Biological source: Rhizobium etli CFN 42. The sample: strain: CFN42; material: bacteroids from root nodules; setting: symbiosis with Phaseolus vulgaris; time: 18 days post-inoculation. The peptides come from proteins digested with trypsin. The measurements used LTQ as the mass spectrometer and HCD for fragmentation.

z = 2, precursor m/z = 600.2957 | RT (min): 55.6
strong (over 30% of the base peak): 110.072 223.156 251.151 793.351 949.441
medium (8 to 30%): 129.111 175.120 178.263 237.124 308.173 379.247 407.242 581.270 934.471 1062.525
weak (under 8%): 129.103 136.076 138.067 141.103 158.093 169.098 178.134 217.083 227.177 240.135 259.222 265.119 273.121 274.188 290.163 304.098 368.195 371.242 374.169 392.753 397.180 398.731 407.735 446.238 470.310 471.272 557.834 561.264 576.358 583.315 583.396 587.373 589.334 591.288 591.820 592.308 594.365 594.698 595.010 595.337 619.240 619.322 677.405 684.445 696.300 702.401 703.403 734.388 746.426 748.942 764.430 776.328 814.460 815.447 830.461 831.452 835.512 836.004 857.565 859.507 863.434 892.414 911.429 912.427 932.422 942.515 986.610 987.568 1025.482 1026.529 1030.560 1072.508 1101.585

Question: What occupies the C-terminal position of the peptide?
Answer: Arginine, symbol R.

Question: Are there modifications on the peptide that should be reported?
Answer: No.

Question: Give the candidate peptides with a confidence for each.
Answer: {"HIGVPDGAYDR": "99%"}

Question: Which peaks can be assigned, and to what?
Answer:
110.07  immonium H
136.08  immonium Y
158.09  y1-NH3+
175.12  y1+
223.16  a2+
251.15  b2+
273.12  y2-NH3+
290.16  b3-H2O+
308.17  b3+
379.25  a4+
397.18  y7++
407.24  b4+
581.27  y5+
591.29  precursor-H2O++
619.24  internal PDGAYD
619.32  b6+
696.30  y6+
776.33  y7-NH3+
793.35  y7+
892.41  y8+
932.42  y9-NH3+
949.44  y9+
1025.48  b10+
1062.53  y10+

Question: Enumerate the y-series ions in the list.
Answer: y1, y5, y6, y7, y8, y9 and y10.